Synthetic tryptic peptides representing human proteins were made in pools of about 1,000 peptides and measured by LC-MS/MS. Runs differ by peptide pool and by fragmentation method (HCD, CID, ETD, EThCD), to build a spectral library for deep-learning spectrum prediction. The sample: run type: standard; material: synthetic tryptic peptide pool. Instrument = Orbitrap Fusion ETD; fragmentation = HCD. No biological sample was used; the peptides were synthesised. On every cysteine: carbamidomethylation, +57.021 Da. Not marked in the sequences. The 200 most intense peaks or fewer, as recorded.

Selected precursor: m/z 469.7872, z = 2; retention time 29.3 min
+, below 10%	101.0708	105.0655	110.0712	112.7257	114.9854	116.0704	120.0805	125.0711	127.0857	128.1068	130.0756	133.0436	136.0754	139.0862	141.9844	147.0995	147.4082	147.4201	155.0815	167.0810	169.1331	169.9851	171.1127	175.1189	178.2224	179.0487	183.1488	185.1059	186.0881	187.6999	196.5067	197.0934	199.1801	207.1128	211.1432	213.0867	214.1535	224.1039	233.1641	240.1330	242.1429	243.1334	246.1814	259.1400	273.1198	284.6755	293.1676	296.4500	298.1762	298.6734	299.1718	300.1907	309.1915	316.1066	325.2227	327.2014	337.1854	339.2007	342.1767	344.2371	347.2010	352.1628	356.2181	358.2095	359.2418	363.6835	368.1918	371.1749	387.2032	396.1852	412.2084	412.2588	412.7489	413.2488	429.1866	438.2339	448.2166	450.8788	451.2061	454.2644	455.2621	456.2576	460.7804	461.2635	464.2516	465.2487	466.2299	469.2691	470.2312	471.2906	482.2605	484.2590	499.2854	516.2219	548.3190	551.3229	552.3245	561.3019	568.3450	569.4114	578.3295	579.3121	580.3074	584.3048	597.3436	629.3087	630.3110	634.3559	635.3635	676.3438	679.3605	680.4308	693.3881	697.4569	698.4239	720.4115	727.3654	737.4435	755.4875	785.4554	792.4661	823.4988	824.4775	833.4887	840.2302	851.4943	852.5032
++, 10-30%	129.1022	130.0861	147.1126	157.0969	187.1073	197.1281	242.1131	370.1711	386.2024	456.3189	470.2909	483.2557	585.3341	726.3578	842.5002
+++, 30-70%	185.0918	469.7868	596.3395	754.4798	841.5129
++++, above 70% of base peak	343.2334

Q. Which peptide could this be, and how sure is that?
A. PSGQLIPVK
Probability: 99%

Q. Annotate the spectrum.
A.
mz,ion
147.1126,y1 +K
246.1814,y2 +V
343.2334,y3 +P
456.3189,y4 +I
697.4569,y6 +QL
754.4798,y7 +G
841.5129,y8 +S
185.0918,b2 +PS
242.1131,b3 +G
370.1711,b4 +Q
483.2557,b5 +L
596.3395,b6 +I
693.3881,b7 +P
792.4661,b8 +V
129.1022,y1-H2O
130.0861,y1-NH3
325.2227,y3-H2O
680.4308,y6-NH3
823.4988,y8-H2O
412.2588,y8-H2O(2+)
412.7489,y8-NH3(2+)
167.0810,b2-H2O
224.1039,b3-H2O
352.1628,b4-H2O
465.2487,b5-H2O
466.2299,b5-NH3
578.3295,b6-H2O
579.3121,b6-NH3
157.0969,a2
342.1767,a4
455.2621,a5
568.3450,a6
460.7804,precursor-H2O(2+)
469.7868,precursor(2+)
169.1331,internal-PV-CO
183.1488,internal-IP-CO
186.0881,internal-GQ
197.1281,internal-PV
211.1432,internal-IP
273.1198,internal-SGQ
299.1718,internal-GQL
386.2024,internal-SGQL
101.0708,imm Q
344.2371,y3+i
371.1749,b4+i
387.2032,internal-SGQL+i
413.2488,y8-NH3(2+)+i
456.2576,a5+i
470.2909,precursor(2+)+i
484.2590,b5+i
580.3074,b6-NH3+i
597.3436,b6+i
755.4875,y7+i

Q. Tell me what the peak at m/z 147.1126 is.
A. The signal at m/z 147.1126 is annotated y1: the last residue (K), charge 1+.

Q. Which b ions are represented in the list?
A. b2, b3, b4, b5, b6, b7 and b8.